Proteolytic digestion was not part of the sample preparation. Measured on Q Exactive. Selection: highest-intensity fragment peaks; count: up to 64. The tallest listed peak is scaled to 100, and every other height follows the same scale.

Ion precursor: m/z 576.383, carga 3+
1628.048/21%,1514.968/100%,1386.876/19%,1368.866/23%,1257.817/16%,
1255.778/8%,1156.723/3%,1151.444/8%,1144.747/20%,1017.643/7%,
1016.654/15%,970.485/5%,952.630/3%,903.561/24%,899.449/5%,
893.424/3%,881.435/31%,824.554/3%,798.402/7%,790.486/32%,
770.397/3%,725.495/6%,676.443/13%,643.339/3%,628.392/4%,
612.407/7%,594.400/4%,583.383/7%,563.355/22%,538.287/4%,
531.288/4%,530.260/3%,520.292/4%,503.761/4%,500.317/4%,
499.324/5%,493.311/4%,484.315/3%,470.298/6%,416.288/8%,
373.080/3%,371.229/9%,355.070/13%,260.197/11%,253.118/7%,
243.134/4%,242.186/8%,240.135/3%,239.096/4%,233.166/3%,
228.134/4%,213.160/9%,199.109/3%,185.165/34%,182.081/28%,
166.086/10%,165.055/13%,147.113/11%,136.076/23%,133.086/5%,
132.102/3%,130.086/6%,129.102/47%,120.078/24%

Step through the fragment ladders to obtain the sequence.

Precursor (3+) at m/z 576.383: neutral mass 1726.127 Da.

y-ion series, C-terminus onward, starting at 19.018 (water plus a proton):
y1 147.113: +128.095 = K
y2 260.197: +113.084 = L/I
y 416.288: +156.091 = possibly R, or G + V (order not shown)
y 563.355: +147.067 = F
y 676.443: +113.088 = L/I
y 790.486: +114.043 = N
y 903.561: +113.075 = L/I
y 1016.654: +113.093 = L/I
y 1144.747: +128.093 = K
y 1257.817: +113.070 = L/I
y 1386.876: +129.059 = E
y 1514.968: +128.092 = K
y 1628.048: +113.080 = L/I
Subtracting the last y ion from MH+: 99.09 = V

b series read N-terminus first; origin at a proton (1.007):
b2 213.160: +212.153 = possibly L/I + V (order not shown)
b4 470.298: +257.138 = possibly E + K, or R + T (order not shown)
b5 583.383: +113.085 = L/I
b7 824.554: +241.171 = possibly K + L/I (order not shown)
b 1368.866: +544.312 = an unassigned stretch
Step from the final b ion to the whole peptide (MH+ - H2O): 340.26 = an unassigned stretch

The complement of y 416.288 lies 57.01 from b 1368.866: G
The complement of y 260.197 lies 99.08 from b 1368.866: V

The peptide that matches is VLKEIKILNIFGVIK, with a calculated mass of 1726.112 Da. These steps cannot tell L from I.

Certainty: secure, 99%
Peaks accounted for:
* 120.078 = imm F
* 129.102 = y1-H2O
* 130.086 = y1-NH3
* 147.113 = y1
* 185.165 = a2
* 213.160 = b2
* 228.134 = int(LN)
* 242.186 = y2-H2O
* 243.134 = int(EI)
* 260.197 = y2
* 371.229 = int(LKE)
* 416.288 = y4
* 470.298 = b4
* 484.315 = int(LKEI)
* 499.324 = int(KEIK)
* 500.317 = y9-NH3++
* 563.355 = y5
* 583.383 = b5
* 676.443 = y6
* 790.486 = y7
* 824.554 = b7
* 903.561 = y8
* 1016.654 = y9
* 1144.747 = y10
* 1257.817 = y11
* 1368.866 = b12
* 1386.876 = y12
* 1514.968 = y13
* 1628.048 = y14